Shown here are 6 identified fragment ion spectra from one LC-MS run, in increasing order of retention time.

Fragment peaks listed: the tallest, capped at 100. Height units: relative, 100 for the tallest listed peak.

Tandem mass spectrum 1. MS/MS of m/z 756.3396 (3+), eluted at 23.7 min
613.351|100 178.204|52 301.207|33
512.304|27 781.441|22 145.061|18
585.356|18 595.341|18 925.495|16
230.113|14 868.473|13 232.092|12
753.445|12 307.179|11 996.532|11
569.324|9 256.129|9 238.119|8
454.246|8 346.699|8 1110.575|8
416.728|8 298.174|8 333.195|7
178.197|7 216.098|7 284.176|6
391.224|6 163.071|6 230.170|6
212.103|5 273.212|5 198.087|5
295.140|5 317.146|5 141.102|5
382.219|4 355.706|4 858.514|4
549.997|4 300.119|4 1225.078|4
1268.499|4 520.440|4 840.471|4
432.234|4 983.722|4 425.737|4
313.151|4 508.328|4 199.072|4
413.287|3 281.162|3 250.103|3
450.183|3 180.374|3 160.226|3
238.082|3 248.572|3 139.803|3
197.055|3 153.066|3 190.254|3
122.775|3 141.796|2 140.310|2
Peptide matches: {"(+229.16)-APNTPASGANGDGSM(+15.99)SQTQSGS": "90%"}
Ions assigned: 145.06 is y2-H2O+, 163.07 is y2+, 198.09 is int(NT-H2O), 212.10 is int(PN), 216.10 is int(NT), 230.11 is int(QT), 230.17 is whole tag, 232.09 is y3-H2O+, 238.12 is int(PAS-H2O), 250.10 is y3+, 256.13 is int(PAS), 273.21 is a1+, 295.14 is int(PNT-H2O), 301.21 is b1+, 313.15 is int(PNT), 317.15 is int(SQT), 512.30 is b3+, 585.36 is a4+, 595.34 is b4-H2O+, 613.35 is b4+, 753.45 is a6+, 781.44 is b6+, 868.47 is b7+, 925.50 is b8+, 996.53 is b9+, 1110.58 is b10+

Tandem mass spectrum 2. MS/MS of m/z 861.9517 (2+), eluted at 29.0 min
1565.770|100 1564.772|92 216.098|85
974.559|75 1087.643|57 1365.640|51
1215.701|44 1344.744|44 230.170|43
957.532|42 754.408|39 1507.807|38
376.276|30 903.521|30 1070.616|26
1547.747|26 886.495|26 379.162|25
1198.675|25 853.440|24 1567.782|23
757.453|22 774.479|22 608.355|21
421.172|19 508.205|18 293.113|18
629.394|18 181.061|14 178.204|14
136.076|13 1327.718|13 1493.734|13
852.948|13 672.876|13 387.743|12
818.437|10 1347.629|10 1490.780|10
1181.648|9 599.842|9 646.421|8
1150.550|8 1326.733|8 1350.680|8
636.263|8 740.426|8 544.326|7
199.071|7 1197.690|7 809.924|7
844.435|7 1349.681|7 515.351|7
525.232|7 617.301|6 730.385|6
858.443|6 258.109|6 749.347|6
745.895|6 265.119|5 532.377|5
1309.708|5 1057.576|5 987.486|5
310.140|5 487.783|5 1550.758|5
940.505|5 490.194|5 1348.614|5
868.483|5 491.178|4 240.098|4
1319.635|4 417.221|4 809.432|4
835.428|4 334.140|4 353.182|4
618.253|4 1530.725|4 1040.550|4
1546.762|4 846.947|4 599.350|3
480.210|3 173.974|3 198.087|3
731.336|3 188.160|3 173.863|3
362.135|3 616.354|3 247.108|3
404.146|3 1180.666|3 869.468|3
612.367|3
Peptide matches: {"SQYEQLAEQNRK(+229.16)": "99%"}
Ions assigned: 136.08 is imm(Y), 198.09 is b2-H2O+, 199.07 is b2-NH3+, 216.10 is b2+, 230.17 is whole tag, 240.10 is int(EQ-H2O), 258.11 is int(EQ), 265.12 is int(YE-CO), 293.11 is int(YE), 362.14 is b3-NH3+, 376.28 is y1+, 379.16 is b3+, 421.17 is int(QYE), 480.21 is a4+, 487.78 is y6++, 490.19 is b4-H2O+, 491.18 is b4-NH3+, 508.21 is b4+, 515.35 is y2-NH3+, 532.38 is y2+, 544.33 is y7++, 599.35 is y8-H2O++, 599.84 is y8-NH3++, 608.36 is y8++, 618.25 is b5-H2O+, 629.39 is y3-NH3+, 636.26 is b5+, 646.42 is y3+, 672.88 is y9++, 731.34 is b6-H2O+, 745.90 is y10-NH3++, 749.35 is b6+, 754.41 is y10++, 757.45 is y4-NH3+, 774.48 is y4+, 809.43 is y11-H2O++, 809.92 is y11-NH3++, 818.44 is y11++, 852.95 is parent-H2O++, 853.44 is parent-NH3++, 886.50 is y5-NH3+, 903.52 is y5+, 957.53 is y6-NH3+, 974.56 is y6+, 1070.62 is y7-NH3+, 1087.64 is y7+, 1197.69 is y8-H2O+, 1198.68 is y8-NH3+, 1215.70 is y8+, 1319.64 is a11+, 1326.73 is y9-H2O+, 1327.72 is y9-NH3+, 1344.74 is y9+, 1347.63 is b11+, 1490.78 is y10-NH3+, 1507.81 is y10+

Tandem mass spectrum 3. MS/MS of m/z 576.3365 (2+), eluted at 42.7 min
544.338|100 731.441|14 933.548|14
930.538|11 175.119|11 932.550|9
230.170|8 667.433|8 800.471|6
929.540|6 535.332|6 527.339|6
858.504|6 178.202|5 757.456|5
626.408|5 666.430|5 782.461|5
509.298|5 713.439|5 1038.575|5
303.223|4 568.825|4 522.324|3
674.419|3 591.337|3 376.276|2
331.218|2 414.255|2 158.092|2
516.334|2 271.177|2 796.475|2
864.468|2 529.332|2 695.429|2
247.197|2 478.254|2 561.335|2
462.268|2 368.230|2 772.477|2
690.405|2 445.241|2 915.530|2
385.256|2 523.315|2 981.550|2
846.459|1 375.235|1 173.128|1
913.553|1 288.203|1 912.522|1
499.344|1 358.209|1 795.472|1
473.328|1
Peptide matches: {"(+229.16)-TM(+15.99)LVSSLR": "90%"}
Ions assigned: 158.09 is y1-NH3+, 175.12 is y1+, 230.17 is whole tag, 271.18 is y2-NH3+, 288.20 is y2+, 303.22 is a1+, 331.22 is b1+, 358.21 is y3-NH3+, 375.24 is y3+, 414.26 is b2-CH4SO+, 445.24 is y4-NH3+, 462.27 is y4+, 478.25 is b2+, 527.34 is b3-CH4SO+, 544.34 is parent-CH4SO++, 561.34 is y5+, 591.34 is b3+, 626.41 is b4-CH4SO+, 674.42 is y6+, 690.41 is b4+, 713.44 is b5-CH4SO+, 757.46 is y7-CH4SO+, 800.47 is b6-CH4SO+, 846.46 is b6-H2O+, 864.47 is b6+, 913.55 is b7-CH4SO+

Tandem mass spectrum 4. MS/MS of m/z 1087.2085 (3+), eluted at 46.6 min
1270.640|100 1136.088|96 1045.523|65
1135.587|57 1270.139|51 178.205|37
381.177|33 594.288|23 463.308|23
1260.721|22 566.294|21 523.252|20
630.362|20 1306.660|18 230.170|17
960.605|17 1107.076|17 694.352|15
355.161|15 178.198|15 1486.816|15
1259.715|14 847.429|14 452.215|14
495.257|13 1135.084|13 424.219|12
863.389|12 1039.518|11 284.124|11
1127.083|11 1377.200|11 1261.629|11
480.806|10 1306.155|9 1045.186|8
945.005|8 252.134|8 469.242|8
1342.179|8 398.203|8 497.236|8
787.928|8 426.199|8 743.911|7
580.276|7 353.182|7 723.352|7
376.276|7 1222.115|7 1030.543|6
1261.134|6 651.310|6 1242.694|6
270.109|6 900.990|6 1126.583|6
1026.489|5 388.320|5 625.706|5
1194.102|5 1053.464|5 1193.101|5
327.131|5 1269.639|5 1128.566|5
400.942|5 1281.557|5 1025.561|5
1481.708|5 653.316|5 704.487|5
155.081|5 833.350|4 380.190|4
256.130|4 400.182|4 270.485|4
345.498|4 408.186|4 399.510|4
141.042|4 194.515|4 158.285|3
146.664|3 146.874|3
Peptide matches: {"GAPPGEAAAPGDGPGGGGSGGLSPEPSDRELVSK(+229.16)": "90%"}
Ions assigned: 230.17 is whole tag, 376.28 is y1+, 380.19 is b5+, 463.31 is y2+, 480.81 is y6++, 580.28 is b7+, 630.36 is y9++, 651.31 is b8+, 960.61 is y6+, 1135.08 is y22++, 1242.69 is y9-NH3+, 1259.72 is y9+, 1260.72 is y9+ iso1, 1261.13 is y25-NH3++, 1261.63 is y25-NH3++ iso1, 1269.64 is y25++

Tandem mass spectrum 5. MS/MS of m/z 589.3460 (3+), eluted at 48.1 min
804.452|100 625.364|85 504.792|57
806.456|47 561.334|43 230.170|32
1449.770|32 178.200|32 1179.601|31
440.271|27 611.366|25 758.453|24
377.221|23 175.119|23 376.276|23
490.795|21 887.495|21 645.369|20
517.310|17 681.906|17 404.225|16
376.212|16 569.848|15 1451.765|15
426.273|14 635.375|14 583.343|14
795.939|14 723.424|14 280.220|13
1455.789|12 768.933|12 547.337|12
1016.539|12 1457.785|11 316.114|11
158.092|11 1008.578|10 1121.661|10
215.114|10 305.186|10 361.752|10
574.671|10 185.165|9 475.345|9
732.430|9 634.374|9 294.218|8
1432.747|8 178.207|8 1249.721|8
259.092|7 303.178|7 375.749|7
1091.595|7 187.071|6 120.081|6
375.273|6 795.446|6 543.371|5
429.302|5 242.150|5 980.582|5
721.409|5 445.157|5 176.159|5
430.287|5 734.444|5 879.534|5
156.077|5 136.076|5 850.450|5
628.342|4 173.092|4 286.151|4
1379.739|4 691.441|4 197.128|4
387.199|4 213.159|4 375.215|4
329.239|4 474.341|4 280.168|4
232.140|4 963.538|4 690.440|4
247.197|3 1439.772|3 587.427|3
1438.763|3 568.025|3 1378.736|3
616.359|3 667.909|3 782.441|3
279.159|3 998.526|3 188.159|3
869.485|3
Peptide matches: {"(+229.16)-K(+229.16)YEELQITAGR": "99%"}
Ions assigned: 136.08 is imm(Y), 158.09 is y1-NH3+, 173.09 is int(TA), 175.12 is y1+, 215.11 is y2-NH3+, 230.17 is whole tag, 232.14 is y2+, 242.15 is int(LQ), 259.09 is int(EE), 286.15 is y3-NH3+, 294.22 is b1++, 303.18 is y3+, 375.75 is b2++, 387.20 is y4-NH3+, 404.23 is y4+, 440.27 is b3++, 504.79 is b4++, 517.31 is y5+, 561.33 is b5++, 583.34 is parent-H2O+++, 587.43 is b1+, 616.36 is b6-H2O++, 625.36 is b6++, 628.34 is y6-NH3+, 645.37 is y6+, 681.91 is b7++, 723.42 is b8-H2O++, 732.43 is b8++, 758.45 is y7+, 869.49 is y8-H2O+, 879.53 is b3+, 887.50 is y8+, 980.58 is a4+, 998.53 is y9-H2O+, 1008.58 is b4+, 1016.54 is y9+, 1121.66 is b5+, 1179.60 is y10+, 1249.72 is b6+

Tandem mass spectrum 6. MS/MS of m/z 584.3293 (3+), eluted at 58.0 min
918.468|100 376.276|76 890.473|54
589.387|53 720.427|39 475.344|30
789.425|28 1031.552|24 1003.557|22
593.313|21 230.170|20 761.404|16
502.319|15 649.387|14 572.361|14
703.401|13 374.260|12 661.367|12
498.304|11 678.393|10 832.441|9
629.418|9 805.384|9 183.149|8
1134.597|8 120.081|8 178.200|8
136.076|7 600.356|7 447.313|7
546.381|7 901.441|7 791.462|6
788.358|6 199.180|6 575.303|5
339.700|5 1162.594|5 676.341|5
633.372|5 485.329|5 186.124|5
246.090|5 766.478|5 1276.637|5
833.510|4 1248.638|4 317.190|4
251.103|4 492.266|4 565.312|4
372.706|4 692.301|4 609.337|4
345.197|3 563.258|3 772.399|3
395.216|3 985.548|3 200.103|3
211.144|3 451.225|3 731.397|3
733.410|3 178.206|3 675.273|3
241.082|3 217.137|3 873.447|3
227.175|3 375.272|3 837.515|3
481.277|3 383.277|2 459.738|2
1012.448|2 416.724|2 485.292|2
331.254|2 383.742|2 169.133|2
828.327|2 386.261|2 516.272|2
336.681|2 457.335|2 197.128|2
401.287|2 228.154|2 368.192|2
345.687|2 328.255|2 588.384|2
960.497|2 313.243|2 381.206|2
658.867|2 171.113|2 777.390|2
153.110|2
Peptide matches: {"LLRDYQELMNVK(+229.16)": "99%"}
Ions assigned: 136.08 is imm(Y), 199.18 is a2+, 227.18 is b2+, 230.17 is whole tag, 246.09 is int(MN), 376.28 is y1+, 383.28 is b3+, 395.22 is b6++, 451.23 is b7-NH3++, 457.34 is y2-H2O+, 459.74 is b7++, 475.34 is y2+, 481.28 is b4-NH3+, 498.30 is b4+, 563.26 is int(RDYQ), 572.36 is y3-NH3+, 589.39 is y3+, 633.37 is a5+, 661.37 is b5+, 676.34 is y9-NH3++, 703.40 is y4-NH3+, 720.43 is y4+, 772.40 is b6-NH3+, 789.43 is b6+, 833.51 is y5+, 890.47 is a7+, 901.44 is b7-NH3+, 918.47 is b7+, 1003.56 is a8+, 1031.55 is b8+, 1134.60 is a9+, 1162.59 is b9+, 1248.64 is a10+, 1276.64 is b10+

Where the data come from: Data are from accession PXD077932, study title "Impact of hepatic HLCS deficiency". Sample origin: Mus musculus. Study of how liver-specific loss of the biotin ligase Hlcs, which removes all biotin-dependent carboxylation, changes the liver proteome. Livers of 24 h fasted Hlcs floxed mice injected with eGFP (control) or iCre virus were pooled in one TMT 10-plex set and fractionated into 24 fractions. Recorded for this sample: run type: fraction series; material: liver; genotype: Hlcs floxed; time: 24 h fasted; tmt mix: eGFP-injected control and iCre-injected Hlcs liver knockout; fraction: 5. The proteins had been digested by trypsin. Instrument: Orbitrap Fusion Lumos; fragmentation: HCD.